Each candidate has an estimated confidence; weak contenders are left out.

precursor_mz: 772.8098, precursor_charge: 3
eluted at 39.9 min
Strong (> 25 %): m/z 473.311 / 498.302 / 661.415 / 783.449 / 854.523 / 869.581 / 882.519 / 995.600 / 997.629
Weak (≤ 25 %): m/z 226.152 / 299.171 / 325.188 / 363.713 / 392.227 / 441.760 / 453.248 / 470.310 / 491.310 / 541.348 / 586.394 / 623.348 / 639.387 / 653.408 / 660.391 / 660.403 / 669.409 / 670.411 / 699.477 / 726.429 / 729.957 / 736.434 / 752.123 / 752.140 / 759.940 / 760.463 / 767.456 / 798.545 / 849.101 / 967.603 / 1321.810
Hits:
- RVTIAQGGVLPNIQAVLLPKKT, 99%
Formula: C105H186N30O28
Calculated monoisotopic mass: 2315.4053 Da
Mass error: +1.0 ppm
Matched intensity: 85%
Peak annotations:
int(QAV): 299.171
int(LPN): 325.188
b7++: 363.713
b8++: 392.227
b9++: 441.760
int(PNIQ): 453.248
b4+: 470.310
y4+: 473.311
b10++: 498.302
b5+: 541.348
y5+: 586.394
int(PNIQAV): 623.348
b13++: 660.391
y12++: 661.415
b6+: 669.409
y6+: 699.477
b7+: 726.429
b15++: 759.940
b8+: 783.449
y7+: 798.545
a9+: 854.523
y8+: 869.581
b9+: 882.519
a10+: 967.603
b10+: 995.600
y9+: 997.629
y12+: 1321.810

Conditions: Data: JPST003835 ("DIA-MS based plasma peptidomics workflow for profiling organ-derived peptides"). organism=Mus musculus. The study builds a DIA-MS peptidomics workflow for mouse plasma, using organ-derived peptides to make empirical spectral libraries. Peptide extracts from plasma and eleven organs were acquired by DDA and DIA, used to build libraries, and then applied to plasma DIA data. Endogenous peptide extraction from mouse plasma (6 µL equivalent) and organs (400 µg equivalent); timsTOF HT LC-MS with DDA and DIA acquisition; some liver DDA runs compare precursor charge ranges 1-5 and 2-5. Conditions of this sample: material: cerebellum; extract: endogenous peptide extract. Digestion enzyme: none used. The peptides were measured on timsTOF HT.